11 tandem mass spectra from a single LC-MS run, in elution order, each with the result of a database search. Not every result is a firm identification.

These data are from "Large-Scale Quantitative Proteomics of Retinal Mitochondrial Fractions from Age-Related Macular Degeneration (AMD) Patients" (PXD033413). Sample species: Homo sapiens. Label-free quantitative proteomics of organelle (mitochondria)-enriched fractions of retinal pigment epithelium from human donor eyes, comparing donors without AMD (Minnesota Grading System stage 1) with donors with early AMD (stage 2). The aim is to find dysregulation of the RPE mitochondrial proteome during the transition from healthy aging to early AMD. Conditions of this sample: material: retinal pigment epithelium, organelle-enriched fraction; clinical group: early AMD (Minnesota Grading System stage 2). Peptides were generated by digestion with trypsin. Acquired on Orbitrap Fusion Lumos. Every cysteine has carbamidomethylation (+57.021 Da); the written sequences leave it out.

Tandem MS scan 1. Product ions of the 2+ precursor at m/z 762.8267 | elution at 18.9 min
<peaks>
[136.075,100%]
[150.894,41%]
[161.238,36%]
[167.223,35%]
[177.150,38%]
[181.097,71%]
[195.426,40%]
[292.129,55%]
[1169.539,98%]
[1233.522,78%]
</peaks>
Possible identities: {"YQSGGGSVSENHM(+15.99)R": "low"}
Precursor neutral mass: 1523.639 Da
Identified fragments:
136.075 Imm-Y
292.129 b2
1233.522 y12

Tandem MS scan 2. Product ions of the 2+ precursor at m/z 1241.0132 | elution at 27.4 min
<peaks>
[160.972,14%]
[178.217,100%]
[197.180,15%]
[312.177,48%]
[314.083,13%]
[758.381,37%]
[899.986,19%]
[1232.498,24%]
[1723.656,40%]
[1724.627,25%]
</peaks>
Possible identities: {"DKTLYHPVSGSCMDCSESDHR": "low"}
Precursor neutral mass: 2480.012 Da
Identified fragments:
312.177 y2
758.381 b6
1232.498 precursor-NH3++
1723.656 y15

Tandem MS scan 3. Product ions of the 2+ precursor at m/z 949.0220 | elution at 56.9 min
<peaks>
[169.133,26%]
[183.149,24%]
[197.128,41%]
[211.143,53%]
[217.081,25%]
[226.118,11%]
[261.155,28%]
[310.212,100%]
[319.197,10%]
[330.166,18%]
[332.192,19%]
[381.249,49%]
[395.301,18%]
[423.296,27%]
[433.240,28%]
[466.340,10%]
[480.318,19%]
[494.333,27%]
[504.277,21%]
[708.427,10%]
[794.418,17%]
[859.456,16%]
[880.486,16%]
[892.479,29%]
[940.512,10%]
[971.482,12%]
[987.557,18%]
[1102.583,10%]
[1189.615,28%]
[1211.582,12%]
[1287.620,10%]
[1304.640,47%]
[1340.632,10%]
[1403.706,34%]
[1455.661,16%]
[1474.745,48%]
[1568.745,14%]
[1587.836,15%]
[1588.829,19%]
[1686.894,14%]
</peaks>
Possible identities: {"IPVIAVDSDKNQLATANK": "high"}
Modifications: none | Monoisotopic mass: 1896.0316 Da | Precursor error: -1.2 ppm | Protein match: Peroxisomal bifunctional enzyme (EHHADH, Q08426) | Precursor neutral mass: 1896.029 Da
Identified fragments:
169.133 internal PV-CO
183.149 a2
197.128 internal PV
211.143 b2
261.155 y2
310.212 b3
332.192 y3
381.249 internal PVIA
395.301 a4
423.296 b4
433.240 y4
466.340 a5
480.318 internal PVIAV
494.333 b5
504.277 y5
708.427 b7
794.418 y15++
859.456 y8
892.479 y17++
940.512 precursor-NH3++
987.557 y9
1102.583 y10
1189.615 y11
1287.620 y12-NH3
1304.640 y12
1403.706 y13
1474.745 y14
1587.836 y15
1588.829 y15 13C
1686.894 y16
Apparently also in the isolation window: SEILDESEDYRDTVVK, charge 2, m/z 949.45; its peaks: b2 217.081, b3 330.166, y7 880.486, y10 1211.582, y11 1340.632, y12 1455.661, y13 1568.745

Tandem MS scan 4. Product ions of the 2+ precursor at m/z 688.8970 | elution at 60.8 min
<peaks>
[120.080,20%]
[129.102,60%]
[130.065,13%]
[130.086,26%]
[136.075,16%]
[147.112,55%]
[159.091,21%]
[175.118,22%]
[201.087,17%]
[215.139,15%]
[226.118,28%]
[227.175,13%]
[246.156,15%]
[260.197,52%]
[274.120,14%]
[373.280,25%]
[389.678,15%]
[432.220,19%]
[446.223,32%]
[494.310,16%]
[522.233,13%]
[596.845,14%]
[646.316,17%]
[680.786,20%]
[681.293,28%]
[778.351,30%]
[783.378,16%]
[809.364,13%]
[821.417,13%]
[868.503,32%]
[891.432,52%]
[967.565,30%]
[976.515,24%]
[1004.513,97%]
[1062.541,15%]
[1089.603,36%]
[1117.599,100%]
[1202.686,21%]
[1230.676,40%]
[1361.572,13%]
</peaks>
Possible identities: {"SYRDQQLLLLK": "high"}
Modifications: none | Monoisotopic mass: 1375.7823 Da | Precursor error: -2.1 ppm | Protein match: Acyl-CoA:lysophosphatidylglycerol acyltransferase 1 (LPGAT1, Q92604) | Precursor neutral mass: 1375.779 Da
Identified fragments:
129.102 y1-H2O
130.086 y1-NH3
136.075 Imm-Y
147.112 y1
227.175 internal LL
260.197 y2
373.280 y3
389.678 b6++
446.223 b7++
522.233 b4
778.351 b6
891.432 b7
976.515 a8
1004.513 b8
1089.603 a9
1117.599 b9
1202.686 a10
1230.676 b10

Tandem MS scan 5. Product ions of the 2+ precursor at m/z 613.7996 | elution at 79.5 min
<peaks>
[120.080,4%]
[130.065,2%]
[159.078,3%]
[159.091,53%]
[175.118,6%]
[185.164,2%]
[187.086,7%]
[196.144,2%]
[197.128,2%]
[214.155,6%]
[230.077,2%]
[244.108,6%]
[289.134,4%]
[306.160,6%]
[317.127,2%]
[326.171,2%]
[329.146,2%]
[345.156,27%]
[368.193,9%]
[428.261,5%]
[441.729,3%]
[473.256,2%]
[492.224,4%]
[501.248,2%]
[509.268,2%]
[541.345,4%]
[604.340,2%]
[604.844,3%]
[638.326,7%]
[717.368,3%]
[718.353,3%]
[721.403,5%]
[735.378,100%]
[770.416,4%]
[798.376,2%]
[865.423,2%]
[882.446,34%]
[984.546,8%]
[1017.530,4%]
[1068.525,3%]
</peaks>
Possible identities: {"TGWFPSNYVR": "high"}
Modifications: none | Monoisotopic mass: 1225.5880 Da | Precursor error: -2.7 ppm | Precursor neutral mass: 1225.585 Da
Identified fragments:
120.080 Imm-F
159.078 b2
159.091 Imm-W
175.118 y1
244.108 internal GW
345.156 b3
368.193 y6++
441.729 y7++
492.224 b4
638.326 y5
717.368 y6-H2O
718.353 y6-NH3
735.378 y6
865.423 y7-NH3
882.446 y7
1068.525 y8

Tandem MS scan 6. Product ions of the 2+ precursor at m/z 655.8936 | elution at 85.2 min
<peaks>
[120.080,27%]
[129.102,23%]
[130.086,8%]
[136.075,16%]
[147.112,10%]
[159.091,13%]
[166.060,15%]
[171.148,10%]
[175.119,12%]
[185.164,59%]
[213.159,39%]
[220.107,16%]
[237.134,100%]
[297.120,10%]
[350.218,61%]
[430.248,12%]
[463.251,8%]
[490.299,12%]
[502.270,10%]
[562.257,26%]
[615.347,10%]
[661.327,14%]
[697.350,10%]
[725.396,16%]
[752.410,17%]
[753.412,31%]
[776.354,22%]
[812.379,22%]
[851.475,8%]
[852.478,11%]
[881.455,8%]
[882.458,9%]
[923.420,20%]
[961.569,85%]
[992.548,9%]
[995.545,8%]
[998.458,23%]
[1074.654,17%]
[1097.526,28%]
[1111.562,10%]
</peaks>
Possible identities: {"VHIPGAIYLSIK": "fairly high"}
Modifications: none | Monoisotopic mass: 1309.7758 Da | Precursor error: -2.4 ppm | Protein match: Zinc finger ZZ-type and EF-hand domain-containing protein 1 (ZZEF1, O43149) | Precursor neutral mass: 1309.773 Da
Identified fragments:
129.102 y1-H2O
130.086 y1-NH3
136.075 Imm-Y
147.112 y1
237.134 b2
350.218 b3
615.347 internal PGAIYL
851.475 b8
961.569 y9
1074.654 y10

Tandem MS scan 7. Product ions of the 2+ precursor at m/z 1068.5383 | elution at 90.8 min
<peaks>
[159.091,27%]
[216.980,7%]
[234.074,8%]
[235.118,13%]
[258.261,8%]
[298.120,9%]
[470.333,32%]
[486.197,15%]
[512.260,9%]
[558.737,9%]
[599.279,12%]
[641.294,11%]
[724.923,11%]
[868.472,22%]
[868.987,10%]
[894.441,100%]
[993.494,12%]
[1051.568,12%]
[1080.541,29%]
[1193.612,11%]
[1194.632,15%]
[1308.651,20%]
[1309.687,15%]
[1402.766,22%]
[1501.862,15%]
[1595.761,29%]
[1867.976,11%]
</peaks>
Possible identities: {"ILWQGTEDLSVPGVEHEAR": "fairly high"}
Modifications: none | Monoisotopic mass: 2135.0647 Da | Precursor error: -1.3 ppm | Protein match: Retinal rod rhodopsin-sensitive cGMP 3',5'-cyclic phosphodiesterase subunit delta (PDE6D, O43924) | Precursor neutral mass: 2135.062 Da
Identified fragments:
159.091 Imm-W
512.260 y4
641.294 y5
894.441 y8
993.494 y9
1080.541 y10
1193.612 y11
1308.651 y12
1595.761 y15

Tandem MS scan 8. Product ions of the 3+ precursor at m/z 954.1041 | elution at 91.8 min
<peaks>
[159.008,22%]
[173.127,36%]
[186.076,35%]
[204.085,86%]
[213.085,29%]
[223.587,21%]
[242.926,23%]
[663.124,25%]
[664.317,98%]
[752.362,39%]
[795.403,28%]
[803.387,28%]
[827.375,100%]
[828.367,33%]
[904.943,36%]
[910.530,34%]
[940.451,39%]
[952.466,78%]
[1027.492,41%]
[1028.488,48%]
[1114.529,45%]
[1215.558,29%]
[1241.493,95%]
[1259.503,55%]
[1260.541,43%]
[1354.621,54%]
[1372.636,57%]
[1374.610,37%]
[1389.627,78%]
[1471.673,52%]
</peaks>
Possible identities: {"DSMEEVHGSSLSLVSSTSSLYSTAEEK": "fairly high"}
Modifications: none | Monoisotopic mass: 2859.2968 Da | Precursor error: -2.2 ppm | Protein match: Neuron navigator 3 (NAV3, Q8IVL0) | Precursor neutral mass: 2859.290 Da
Identified fragments:
664.317 y6
827.375 y7
940.451 y8
1027.492 y9
1028.488 y9 13C
1114.529 y10
1215.558 y11
1241.493 b12-H2O
1259.503 b12
1354.621 b13-H2O
1372.636 y13-NH3
1389.627 y13
1471.673 b14

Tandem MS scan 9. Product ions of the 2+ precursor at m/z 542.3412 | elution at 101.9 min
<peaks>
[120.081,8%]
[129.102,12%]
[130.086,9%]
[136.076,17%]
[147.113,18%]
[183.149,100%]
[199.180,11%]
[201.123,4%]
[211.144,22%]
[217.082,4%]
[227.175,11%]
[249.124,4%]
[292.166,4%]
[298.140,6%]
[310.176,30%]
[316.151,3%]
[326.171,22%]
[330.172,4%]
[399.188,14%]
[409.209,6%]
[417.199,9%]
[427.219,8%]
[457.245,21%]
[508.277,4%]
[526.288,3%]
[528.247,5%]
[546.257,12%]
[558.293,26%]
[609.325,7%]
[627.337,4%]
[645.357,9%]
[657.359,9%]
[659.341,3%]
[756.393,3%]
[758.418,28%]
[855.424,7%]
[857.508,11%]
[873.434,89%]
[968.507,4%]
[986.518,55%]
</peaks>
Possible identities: {"LLVIGDLGVGK": "fairly high"}
Modifications: none | Monoisotopic mass: 1082.6699 Da | Precursor error: -1.9 ppm | Protein match: Ras-related protein Rab-38 (RAB38, P57729) | Precursor neutral mass: 1082.668 Da
Identified fragments:
129.102 y1-H2O
130.086 y1-NH3
147.113 y1
199.180 a2
227.175 b2
627.337 y7-H2O
645.357 y7
857.508 y9

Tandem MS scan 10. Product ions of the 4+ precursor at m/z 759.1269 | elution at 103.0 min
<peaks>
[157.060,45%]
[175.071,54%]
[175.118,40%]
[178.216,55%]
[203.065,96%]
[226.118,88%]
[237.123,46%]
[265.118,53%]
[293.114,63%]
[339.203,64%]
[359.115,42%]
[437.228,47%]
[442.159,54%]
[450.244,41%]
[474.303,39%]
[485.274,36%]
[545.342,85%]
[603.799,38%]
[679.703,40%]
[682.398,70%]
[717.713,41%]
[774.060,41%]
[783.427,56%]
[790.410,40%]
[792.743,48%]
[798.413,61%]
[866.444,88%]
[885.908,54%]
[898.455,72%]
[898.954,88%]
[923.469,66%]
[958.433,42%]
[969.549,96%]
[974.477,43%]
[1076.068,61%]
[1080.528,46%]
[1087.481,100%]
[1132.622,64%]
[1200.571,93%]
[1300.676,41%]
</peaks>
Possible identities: {"SDSSTYELDTIQQHQAFLSSLHASVLR": "fairly high"}
Modifications: none | Monoisotopic mass: 3032.4839 Da | Precursor error: -1.8 ppm | Protein match: Membrane-associated phosphatidylinositol transfer protein 2 (PITPNM2, Q9BZ72) | Precursor neutral mass: 3032.478 Da
Identified fragments:
175.071 a2
175.118 y1
203.065 b2
359.115 b4-H2O
474.303 y4
485.274 y9++
545.342 y5
682.398 y6
717.713 y19+++
783.427 y14++
798.413 y21+++
969.549 y9
1076.068 y19++
1132.622 y20++

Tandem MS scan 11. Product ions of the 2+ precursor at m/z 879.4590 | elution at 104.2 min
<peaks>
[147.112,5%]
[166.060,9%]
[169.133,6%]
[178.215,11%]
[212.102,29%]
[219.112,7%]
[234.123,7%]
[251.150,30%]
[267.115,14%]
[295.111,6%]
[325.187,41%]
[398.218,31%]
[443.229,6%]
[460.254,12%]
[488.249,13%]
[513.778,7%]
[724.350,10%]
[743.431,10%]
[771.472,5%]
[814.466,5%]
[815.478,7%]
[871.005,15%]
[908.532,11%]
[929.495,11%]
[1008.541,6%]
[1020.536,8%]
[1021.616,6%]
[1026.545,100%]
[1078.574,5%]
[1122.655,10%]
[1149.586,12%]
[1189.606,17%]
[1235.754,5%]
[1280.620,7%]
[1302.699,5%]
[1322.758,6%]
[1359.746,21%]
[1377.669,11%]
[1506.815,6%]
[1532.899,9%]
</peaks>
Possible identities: {"LMPNLYPPETIADGVK": "fairly high"}
Modifications: none | Monoisotopic mass: 1756.9070 Da | Precursor error: -2.0 ppm | Protein match: Serine racemase (SRR, Q9GZT4) | Precursor neutral mass: 1756.903 Da
Identified fragments:
147.112 y1
325.187 internal PNL
488.249 internal PNLY
513.778 y10++
929.495 y9
1008.541 y10-H2O
1026.545 y10
1189.606 y11
1302.699 y12
Apparently also in the isolation window: IHFPLATYAPVISAEK, charge 2, m/z 878.98; its peaks: b2 251.150, b3 398.218, y7 743.431, y8 814.466, y10 1078.574, y13 1359.746, y14 1506.815